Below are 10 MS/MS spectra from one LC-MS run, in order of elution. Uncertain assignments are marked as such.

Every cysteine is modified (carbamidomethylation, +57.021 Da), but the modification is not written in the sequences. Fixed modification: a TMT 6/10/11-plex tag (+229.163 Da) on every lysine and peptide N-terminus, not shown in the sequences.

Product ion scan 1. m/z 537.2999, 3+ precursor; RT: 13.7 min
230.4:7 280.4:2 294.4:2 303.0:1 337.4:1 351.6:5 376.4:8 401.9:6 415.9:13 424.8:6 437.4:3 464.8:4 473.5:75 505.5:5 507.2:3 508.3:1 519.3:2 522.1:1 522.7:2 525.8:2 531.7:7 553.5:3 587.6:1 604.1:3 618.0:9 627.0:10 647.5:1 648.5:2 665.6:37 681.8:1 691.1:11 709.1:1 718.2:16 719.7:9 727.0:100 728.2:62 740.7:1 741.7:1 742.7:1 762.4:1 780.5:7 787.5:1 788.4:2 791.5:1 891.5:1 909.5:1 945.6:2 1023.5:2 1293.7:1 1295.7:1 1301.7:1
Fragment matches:
- 376.4: y1
- 505.5: y2
- 665.6: y3
- 780.5: y4
- 909.5: y5
- 1023.5: y6
- 587.6: b1
- 294.4: b1++
- 351.6: b2++
- 415.9: b3++
- 945.6: b4
- 473.5: b4++
- 553.5: b5++
- 618.0: b6++
- 531.7: p-H2O+++
Ranking:
* KNEDCEK, 99%
Chemical formula: C59[13C]12H119N14[15N]3O22S | Explained intensity: 39% | Protein: U3 small nucleolar RNA-associated protein NOL7 (NOL7, Q9UMY1) | Position in protein: 145-151

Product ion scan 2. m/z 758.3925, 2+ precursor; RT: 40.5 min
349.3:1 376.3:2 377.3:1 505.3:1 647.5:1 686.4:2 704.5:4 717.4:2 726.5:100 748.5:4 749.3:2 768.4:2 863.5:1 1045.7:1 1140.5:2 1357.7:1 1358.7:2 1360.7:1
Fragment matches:
- 376.3: y1
- 505.3: y2
- 647.5: y4
- 748.5: y5
- 768.4: b4
- 1140.5: b8
- 349.3: a1
Ranking:
* FM(+15.99)EDTAAEK, 90%
Chemical formula: C60[13C]8H108N12[15N]2O22S | Explained intensity: 10% | Protein: Aminoacylase-1 (ACY1, Q03154) | Position in protein: 210-218

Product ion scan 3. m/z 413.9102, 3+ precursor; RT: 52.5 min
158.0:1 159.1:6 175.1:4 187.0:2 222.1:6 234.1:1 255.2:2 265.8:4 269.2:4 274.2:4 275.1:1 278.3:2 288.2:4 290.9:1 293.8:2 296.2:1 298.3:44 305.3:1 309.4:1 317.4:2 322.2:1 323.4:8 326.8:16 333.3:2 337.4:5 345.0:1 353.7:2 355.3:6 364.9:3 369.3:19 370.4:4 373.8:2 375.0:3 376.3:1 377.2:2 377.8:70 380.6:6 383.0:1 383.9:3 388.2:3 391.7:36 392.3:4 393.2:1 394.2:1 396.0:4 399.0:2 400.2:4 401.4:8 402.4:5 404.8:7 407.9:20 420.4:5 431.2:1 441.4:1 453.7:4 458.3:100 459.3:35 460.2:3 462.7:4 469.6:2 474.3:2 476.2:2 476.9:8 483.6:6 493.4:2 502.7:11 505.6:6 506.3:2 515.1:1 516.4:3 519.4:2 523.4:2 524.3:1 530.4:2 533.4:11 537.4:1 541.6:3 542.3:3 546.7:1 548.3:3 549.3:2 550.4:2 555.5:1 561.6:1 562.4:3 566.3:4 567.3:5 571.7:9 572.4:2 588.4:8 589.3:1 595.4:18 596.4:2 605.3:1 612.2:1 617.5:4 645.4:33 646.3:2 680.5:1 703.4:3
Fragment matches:
- 175.1: y1
- 288.2: y2
- 401.4: y3
- 458.3: y4
- 595.4: y5
- 298.3: y5++
- 388.2: b2
- 645.4: b4
- 533.4: b8++
- 391.7: b5++ or y6++
- 407.9: p-H2O+++
- 159.1: imm. W
- 596.4: y5 iso1
- 646.3: b4 iso1
Ranking:
* SAAWHGILR, 99%
Chemical formula: C54[13C]4H91N16[15N]O13 | Explained intensity: 43% | Protein: Nuclear apoptosis-inducing factor 1 (NAIF1, Q69YI7) | Position in protein: 45-53

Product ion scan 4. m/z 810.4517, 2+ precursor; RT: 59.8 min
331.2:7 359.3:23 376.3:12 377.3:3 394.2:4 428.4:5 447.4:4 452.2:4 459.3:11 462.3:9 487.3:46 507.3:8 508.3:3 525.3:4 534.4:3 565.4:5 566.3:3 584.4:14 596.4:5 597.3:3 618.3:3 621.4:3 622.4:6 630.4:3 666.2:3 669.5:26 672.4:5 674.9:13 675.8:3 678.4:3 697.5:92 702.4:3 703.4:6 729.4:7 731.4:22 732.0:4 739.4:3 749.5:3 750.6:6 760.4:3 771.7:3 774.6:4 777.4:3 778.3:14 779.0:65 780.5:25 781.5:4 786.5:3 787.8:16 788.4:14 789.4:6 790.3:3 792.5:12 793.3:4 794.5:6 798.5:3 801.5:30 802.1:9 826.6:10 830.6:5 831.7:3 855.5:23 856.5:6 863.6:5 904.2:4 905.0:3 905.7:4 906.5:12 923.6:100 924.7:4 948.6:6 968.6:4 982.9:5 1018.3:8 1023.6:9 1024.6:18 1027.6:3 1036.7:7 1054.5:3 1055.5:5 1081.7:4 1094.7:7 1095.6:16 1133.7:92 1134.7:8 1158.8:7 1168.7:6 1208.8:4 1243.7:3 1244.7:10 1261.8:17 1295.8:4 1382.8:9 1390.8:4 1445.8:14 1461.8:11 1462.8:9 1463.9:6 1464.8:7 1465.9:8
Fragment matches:
- 462.3: y4
- 672.4: y6
- 729.4: y7
- 826.6: y8
- 923.6: y9
- 1036.7: y10
- 1133.7: y11
- 1261.8: y12
- 359.3: b1
- 487.3: b2
- 584.4: b3
- 697.5: b4
- 794.5: b5
- 948.6: b7
- 1158.8: b9
- 1445.8: b12
- 906.5: y9-NH3
- 1243.7: y12-H2O
- 1244.7: y12-NH3
- 777.4: b5-NH3
- 1027.6: b8-H2O
- 331.2: a1
- 459.3: a2
- 669.5: a4
- 863.6: a6
- 801.5: p-H2O++
- 924.7: y9 iso1
- 1134.7: y11 iso1
Ranking:
* EQPLPPGPIGTER, 99%
Chemical formula: C69[13C]4H119N18[15N]O22 | Explained intensity: 52% | Protein: Protein PRRC2A (PRRC2A, P48634) | Position in protein: 1725-1737

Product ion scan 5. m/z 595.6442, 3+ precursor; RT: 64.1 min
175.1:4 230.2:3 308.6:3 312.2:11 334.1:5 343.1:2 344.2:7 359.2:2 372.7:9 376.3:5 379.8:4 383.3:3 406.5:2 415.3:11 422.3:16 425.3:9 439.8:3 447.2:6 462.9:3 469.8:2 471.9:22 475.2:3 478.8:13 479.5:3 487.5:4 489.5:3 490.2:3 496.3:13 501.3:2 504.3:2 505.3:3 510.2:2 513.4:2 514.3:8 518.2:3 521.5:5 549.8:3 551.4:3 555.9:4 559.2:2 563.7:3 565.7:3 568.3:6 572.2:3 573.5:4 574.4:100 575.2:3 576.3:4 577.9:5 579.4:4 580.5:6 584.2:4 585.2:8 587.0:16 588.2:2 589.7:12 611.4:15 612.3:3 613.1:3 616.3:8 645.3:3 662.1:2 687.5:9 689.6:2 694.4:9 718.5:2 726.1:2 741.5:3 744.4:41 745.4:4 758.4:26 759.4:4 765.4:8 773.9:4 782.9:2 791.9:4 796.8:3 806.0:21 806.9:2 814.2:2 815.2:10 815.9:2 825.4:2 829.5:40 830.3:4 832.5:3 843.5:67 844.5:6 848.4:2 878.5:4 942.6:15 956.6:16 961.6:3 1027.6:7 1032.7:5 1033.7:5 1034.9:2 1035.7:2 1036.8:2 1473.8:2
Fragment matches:
- 175.1: y1
- 312.2: y2
- 425.3: y3
- 496.3: y4
- 611.4: y5
- 758.4: y6
- 829.5: y7
- 415.3: y7++
- 942.6: y8
- 471.9: y8++
- 521.5: y9++
- 549.8: y10++
- 359.2: b1
- 616.3: b3
- 687.5: b4
- 744.4: b5
- 372.7: b5++
- 843.5: b6
- 422.3: b6++
- 956.6: b7
- 478.8: b7++
- 1027.6: b8
- 514.3: b8++
- 645.3: b10++
- 1473.8: b12
- 806.0: b13++
- 505.3: b8-H2O++
- 589.7: p-H2O+++
- 612.3: y5 iso1
- 745.4: b5 iso1
- 759.4: y6 iso1
- 830.3: y7 iso1
- 844.5: b6 iso1
Ranking:
* EQEAGVLAM(+15.99)DALHR, 99%
Chemical formula: C72[13C]4H126N21[15N]O25S | Explained intensity: 55% | Protein: TATA-binding protein-associated factor 172 (BTAF1, O14981) | Position in protein: 1481-1494

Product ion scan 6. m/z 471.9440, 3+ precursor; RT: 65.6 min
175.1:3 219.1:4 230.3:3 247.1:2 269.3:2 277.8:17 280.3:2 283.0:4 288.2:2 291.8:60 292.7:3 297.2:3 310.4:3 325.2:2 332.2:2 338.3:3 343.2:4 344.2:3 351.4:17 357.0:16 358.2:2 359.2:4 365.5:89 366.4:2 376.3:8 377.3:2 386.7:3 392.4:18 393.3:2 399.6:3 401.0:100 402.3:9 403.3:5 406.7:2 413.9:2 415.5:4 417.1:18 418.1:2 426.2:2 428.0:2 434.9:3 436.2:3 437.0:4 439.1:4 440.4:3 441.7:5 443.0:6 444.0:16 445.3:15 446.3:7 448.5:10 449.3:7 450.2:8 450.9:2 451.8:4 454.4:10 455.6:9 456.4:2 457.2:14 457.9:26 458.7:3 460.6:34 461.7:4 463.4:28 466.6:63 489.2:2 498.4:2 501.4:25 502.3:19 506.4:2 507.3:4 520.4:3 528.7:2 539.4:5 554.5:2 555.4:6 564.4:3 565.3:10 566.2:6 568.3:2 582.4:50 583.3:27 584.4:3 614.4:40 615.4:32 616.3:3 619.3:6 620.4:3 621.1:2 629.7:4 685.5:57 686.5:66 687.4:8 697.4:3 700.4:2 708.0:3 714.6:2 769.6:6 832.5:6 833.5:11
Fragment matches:
- 175.1: y1
- 288.2: y2
- 402.3: y3
- 501.4: y4
- 614.4: y5
- 685.5: y6
- 832.5: y7
- 417.1: y7++
- 445.3: b2
- 582.4: b3
- 291.8: b3++
- 365.5: b4++
- 401.0: b5++
- 457.2: b6++
- 565.3: b3-NH3
- 448.5: b6-H2O++
Ranking:
* TNHFAIVNLR, 99%
Chemical formula: C61[13C]4H105N18[15N]O16 | Explained intensity: 44% | Protein: Fanconi anemia group I protein (FANCI, Q9NVI1) | Position in protein: 1069-1078

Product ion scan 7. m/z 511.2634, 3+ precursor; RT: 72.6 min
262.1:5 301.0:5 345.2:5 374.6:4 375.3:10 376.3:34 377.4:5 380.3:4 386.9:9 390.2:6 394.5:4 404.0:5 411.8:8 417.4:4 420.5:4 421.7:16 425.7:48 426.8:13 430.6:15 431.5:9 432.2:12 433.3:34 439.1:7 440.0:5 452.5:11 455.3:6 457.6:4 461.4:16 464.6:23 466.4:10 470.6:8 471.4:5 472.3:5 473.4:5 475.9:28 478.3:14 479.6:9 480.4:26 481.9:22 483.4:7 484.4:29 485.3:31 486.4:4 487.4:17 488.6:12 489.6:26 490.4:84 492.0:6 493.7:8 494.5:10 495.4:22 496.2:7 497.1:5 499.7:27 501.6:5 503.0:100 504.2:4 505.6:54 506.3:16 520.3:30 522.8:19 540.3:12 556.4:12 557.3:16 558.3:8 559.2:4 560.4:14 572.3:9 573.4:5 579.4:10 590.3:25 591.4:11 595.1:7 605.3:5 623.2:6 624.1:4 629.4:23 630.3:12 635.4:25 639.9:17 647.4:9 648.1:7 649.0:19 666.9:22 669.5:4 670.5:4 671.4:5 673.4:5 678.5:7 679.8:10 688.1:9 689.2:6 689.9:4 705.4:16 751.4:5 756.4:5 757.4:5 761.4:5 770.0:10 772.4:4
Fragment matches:
- 425.7: y3
- 671.4: y5
- 386.9: y6++
- 452.5: y7++
- 487.4: b2
- 629.4: b4
- 505.6: p-H2O+++
- 426.8: y3 iso1
Ranking:
* CPAAMTVM(+15.99)HLR, 60%
* CPAAM(+15.99)TVMHLR, 25%
Protein: Polycomb complex protein BMI-1 (BMI1, P35226) | Position in protein: 166-176

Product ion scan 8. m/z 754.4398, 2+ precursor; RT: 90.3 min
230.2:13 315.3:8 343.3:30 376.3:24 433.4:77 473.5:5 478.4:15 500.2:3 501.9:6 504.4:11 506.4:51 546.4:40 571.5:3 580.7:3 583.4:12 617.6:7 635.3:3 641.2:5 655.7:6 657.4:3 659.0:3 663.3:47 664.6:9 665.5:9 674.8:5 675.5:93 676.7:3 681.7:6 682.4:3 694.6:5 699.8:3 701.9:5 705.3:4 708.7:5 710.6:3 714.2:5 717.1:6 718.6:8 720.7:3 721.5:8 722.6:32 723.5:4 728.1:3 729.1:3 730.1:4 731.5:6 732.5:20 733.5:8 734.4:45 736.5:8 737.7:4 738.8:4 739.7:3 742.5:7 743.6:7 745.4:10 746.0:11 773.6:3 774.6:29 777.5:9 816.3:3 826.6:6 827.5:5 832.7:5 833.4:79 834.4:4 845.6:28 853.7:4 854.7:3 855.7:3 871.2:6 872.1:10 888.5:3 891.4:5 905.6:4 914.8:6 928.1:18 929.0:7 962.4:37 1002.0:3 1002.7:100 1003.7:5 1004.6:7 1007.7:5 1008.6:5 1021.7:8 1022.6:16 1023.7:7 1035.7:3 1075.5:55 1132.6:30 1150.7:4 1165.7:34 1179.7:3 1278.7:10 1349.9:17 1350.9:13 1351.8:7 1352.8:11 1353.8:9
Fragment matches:
- 376.3: y1
- 504.4: y2
- 617.6: y3
- 777.5: y4
- 905.6: y5
- 1002.7: y6
- 501.9: y6++
- 1165.7: y7
- 583.4: y7++
- 343.3: b1
- 506.4: b2
- 731.5: b4
- 891.4: b5
- 1004.6: b6
- 1132.6: b7
- 888.5: y5-NH3
- 315.3: a1
- 478.4: a2
- 745.4: p-H2O++
- 1003.7: y6 iso1
Ranking:
* LYPQCLQK, 99%
Chemical formula: C63[13C]8H116N14[15N]2O17S | Explained intensity: 28% | Protein: Kelch repeat and BTB domain-containing protein 8 (KBTBD8, Q8NFY9) | Position in protein: 592-599

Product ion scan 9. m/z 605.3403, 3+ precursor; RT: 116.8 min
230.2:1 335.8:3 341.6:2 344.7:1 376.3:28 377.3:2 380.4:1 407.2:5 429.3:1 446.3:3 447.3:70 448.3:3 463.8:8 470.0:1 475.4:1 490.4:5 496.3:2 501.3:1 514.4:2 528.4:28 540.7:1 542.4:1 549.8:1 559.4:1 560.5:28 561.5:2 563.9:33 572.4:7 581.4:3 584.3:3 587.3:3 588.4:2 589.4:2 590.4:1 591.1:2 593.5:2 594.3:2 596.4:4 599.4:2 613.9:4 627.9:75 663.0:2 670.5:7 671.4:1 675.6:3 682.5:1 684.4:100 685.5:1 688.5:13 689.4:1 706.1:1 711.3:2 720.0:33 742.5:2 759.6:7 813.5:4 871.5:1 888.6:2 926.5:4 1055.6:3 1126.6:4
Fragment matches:
- 376.3: y1
- 447.3: y2
- 560.5: y3
- 688.5: y4
- 759.6: y5
- 496.3: b2
- 813.5: b4
- 407.2: b4++
- 926.5: b5
- 463.8: b5++
- 1055.6: b6
- 528.4: b6++
- 1126.6: b7
- 563.9: b7++
- 627.9: b8++
- 684.4: b9++
- 720.0: b10++
- 670.5: y4-H2O
- 377.3: y1 iso1
- 448.3: y2 iso1
- 561.5: y3 iso1
- 671.4: y4-H2O iso1
- 689.4: y4 iso1
Ranking:
* EHWMLEAQLAK, 99%
Chemical formula: C77[13C]8H134N18[15N]2O21S | Explained intensity: 85% | Protein: Protein phosphatase 1 regulatory subunit 21 (PPP1R21, Q6ZMI0) | Position in protein: 580-590

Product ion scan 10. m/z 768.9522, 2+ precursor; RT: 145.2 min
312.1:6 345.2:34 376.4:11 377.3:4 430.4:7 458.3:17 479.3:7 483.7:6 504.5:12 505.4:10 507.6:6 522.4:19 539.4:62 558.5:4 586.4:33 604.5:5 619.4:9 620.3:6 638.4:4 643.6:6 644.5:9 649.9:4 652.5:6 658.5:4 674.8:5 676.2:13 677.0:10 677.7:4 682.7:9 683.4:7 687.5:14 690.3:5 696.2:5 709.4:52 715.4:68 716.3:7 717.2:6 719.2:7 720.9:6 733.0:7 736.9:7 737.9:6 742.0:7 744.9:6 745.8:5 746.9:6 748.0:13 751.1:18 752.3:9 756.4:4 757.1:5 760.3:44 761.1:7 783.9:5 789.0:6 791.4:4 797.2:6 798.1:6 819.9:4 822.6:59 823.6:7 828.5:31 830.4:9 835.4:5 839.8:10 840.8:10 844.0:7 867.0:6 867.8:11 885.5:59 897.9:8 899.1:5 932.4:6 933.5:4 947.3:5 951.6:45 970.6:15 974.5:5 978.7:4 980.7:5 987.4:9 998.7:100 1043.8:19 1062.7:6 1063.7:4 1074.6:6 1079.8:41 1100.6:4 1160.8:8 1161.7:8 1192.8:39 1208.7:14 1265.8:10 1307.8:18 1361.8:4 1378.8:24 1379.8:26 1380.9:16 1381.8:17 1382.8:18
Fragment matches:
- 539.4: y5
- 652.5: y6
- 709.4: y7
- 822.6: y8
- 951.6: y9
- 1079.8: y10
- 1192.8: y11
- 345.2: b1
- 458.3: b2
- 586.4: b3
- 715.4: b4
- 828.5: b5
- 885.5: b6
- 998.7: b7
- 1208.7: b9
- 1265.8: b10
- 312.1: y3-NH3
- 522.4: y5-NH3
- 1062.7: y10-NH3
- 980.7: b7-H2O
- 430.4: a2
- 558.5: a3
- 687.5: a4
- 970.6: a7
- 760.3: p-H2O++
- 716.3: b4 iso1
- 823.6: y8 iso1
- 1063.7: y10-NH3 iso1
Ranking:
* DLQEIGIPLGPR, 99%
Chemical formula: C66[13C]4H118N17[15N]O20 | Explained intensity: 58% | Protein: Triacylglycerol hydrolase DDHD2 (DDHD2, O94830) | Position in protein: 423-434

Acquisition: In terms of species, the sample is from Homo sapiens. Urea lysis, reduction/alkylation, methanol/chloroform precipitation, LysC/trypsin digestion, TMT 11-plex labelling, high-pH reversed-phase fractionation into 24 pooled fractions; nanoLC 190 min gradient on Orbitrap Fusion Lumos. The sample: run type: fraction series; strain: Jurkat; material: cells; health: T-cell acute lymphoblastic leukemia cell line; time: 4 hours; tmt channels: vehicle (DMSO) x3, ALV1 1 µM, ALV2 1 µM; fraction: 15. The proteins were cleaved with trypsin. Instrument: Orbitrap Fusion Lumos, CID. MS2 resolution: low (0.5 m/z tolerance).